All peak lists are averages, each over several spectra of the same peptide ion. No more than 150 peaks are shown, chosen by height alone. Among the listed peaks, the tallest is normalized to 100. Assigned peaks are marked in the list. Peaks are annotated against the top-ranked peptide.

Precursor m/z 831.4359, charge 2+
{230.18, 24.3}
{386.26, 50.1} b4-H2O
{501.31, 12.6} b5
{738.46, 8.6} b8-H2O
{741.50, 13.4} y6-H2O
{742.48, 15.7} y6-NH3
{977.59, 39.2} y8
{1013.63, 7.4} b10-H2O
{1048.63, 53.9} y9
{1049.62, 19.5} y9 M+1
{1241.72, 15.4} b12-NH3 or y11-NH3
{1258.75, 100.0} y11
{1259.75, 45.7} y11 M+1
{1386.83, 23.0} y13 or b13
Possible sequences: {"QFGAPLAAFQLNQEK": "strong"}
Modifications: none | Chemical formula: C76H116N20O22 | Calculated monoisotopic mass: 1660.8573 Da | Share of listed intensity explained: 94% | Residues the ladder does not order: Q1-A4, A8-K15

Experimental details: Taxonomy: Zea mays. These are HCD spectra. Low-resolution MS/MS; allow 0.5 m/z on fragment masses.